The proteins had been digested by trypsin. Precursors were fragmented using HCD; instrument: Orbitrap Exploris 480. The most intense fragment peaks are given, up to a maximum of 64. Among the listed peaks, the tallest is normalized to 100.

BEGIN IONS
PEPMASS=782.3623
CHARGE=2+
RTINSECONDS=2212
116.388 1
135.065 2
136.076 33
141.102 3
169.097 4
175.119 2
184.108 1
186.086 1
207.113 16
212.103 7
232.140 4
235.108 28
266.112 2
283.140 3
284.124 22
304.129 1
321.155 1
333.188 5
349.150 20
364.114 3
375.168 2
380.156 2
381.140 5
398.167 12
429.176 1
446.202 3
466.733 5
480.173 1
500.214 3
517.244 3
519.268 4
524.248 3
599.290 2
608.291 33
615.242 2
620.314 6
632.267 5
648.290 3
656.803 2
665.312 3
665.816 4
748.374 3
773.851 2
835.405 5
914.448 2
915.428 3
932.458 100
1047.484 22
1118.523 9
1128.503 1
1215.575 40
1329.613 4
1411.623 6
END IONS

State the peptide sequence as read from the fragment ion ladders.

Precursor record: m/z 782.3623 | charge 2+ | neutral mass 1562.710 Da.

Reading from the C-terminal end, the y series starts at water plus a proton (19.018):
y1 175.119: +156.101 = R
y2 232.140: +57.021 = G
y3 333.188: +101.048 = T
y4 519.268: +186.080 = W
y5 620.314: +101.046 = T
y6 748.374: +128.060 = Q
y7 835.405: +87.031 = S
y8 932.458: +97.053 = P
y9 1047.484: +115.026 = D
y10 1118.523: +71.039 = A
y11 1215.575: +97.052 = P
y12 1329.613: +114.038 = N
From the last y ion to the whole peptide (MH+): 234.10 = a gap, perhaps A + Y, or F + S, or H + P

Reading the b ions from the N-terminus, with a proton (1.007) as the start:
b2 235.108: +234.101 = a gap, perhaps A + Y, or F + S, or H + P
b3 349.150: +114.042 = N
b4 446.202: +97.052 = P
b5 517.244: +71.042 = A
b6 632.267: +115.023 = D

That gives [234.101]NPADPSQTWTGR; these steps do not settle the rest.

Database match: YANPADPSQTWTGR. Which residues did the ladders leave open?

234.101 = YA (calculated 234.100)
The whole peptide comes to 1562.711 Da, against 1562.710 measured.

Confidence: 99%
Assigned peaks:
| m/z | ion |
|---|---|
| 136.076 | imm(Y) |
| 141.102 | int PA-CO |
| 169.097 | int PA |
| 175.119 | y1 |
| 184.108 | int NP-CO |
| 186.086 | int AN |
| 207.113 | a2 |
| 212.103 | int NP |
| 232.140 | y2 |
| 235.108 | b2 |
| 283.140 | int ANP |
| 284.124 | int PAD |
| 321.155 | a3 |
| 333.188 | y3 |
| 349.150 | b3 |
| 398.167 | int NPAD |
| 429.176 | b4-NH3 |
| 446.202 | b4 |
| 466.733 | y8(2+) |
| 500.214 | b5-NH3 |
| 517.244 | b5 |
| 519.268 | y4 |
| 524.248 | y9(2+) |
| 599.290 | y11-H2O(2+) |
| 608.291 | y11(2+) |
| 615.242 | b6-NH3 |
| 620.314 | y5 |
| 632.267 | b6 |
| 656.803 | y12-NH3(2+) |
| 665.312 | y12(2+) |
| 665.816 | y12(2+) 13C |
| 748.374 | y6 |
| 773.851 | prec-NH3(2+) |
| 835.405 | y7 |
| 914.448 | y8-H2O |
| 915.428 | y8-NH3 |
| 932.458 | y8 |
| 1047.484 | y9 |
| 1118.523 | y10 |
| 1215.575 | y11 |
| 1329.613 | y12 |